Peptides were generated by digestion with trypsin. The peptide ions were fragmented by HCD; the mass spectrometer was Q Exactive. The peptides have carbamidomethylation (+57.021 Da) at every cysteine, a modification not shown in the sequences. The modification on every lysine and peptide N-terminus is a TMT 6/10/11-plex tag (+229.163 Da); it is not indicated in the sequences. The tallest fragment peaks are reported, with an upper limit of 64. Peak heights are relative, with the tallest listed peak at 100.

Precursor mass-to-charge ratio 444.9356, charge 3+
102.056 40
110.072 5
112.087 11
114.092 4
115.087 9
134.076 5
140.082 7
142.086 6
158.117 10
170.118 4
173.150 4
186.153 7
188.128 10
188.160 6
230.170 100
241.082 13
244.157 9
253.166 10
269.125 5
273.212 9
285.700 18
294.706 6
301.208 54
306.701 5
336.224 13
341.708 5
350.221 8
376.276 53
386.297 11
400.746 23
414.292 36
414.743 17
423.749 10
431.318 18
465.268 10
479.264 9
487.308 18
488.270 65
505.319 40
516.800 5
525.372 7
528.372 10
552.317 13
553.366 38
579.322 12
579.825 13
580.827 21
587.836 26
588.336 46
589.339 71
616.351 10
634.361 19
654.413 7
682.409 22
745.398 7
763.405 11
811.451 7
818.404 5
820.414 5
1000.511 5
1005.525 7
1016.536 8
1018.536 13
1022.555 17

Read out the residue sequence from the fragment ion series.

Precursor at m/z 444.9356 and 3+, hence neutral mass 1331.785 Da.

Beginning at water plus a proton (19.018), read the y ions from the C-terminus:
y1 376.276: +357.258 = K(+229.16)
y2 505.319: +129.043 = E
y3 634.361: +129.042 = E
y4 763.405: +129.044 = E
Subtract the last y ion from the whole peptide (MH+): 569.39 = an open gap

b ions, from the N-terminus, starting at a proton (1.007):
b1 301.208: +300.201 = A with the terminal +229.16
b2 414.292: +113.084 = L/I

Given the precursor mass, the b ion at 414.292 and the y ion at 763.405 break bonds that are 156.10 apart: R

The matching peptide is ALREEEK; 1331.781 Da is its calculated mass. The mass differences alone cannot distinguish L from I.

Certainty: 98%
Ions assigned: cleaved tag (230.170), b1 (301.208), y1 (376.276), immonium E (102.056), y2 (505.319), b3-NH3 (553.366), b2 (414.292), b4-NH3 (682.409), y3 (634.361), b3++ (285.700), y2-H2O (487.308), b5++ (414.743), immonium R-NH3 (112.087), y4 (763.405), a2 (386.297), y3-H2O (616.351), y2++ (253.166), a1 (273.212), b6++ (479.264), y2-H2O++ (244.157), b4++ (350.221), b5-NH3 (811.451), y4-H2O (745.398), b4-NH3++ (341.708), y6++ (516.800)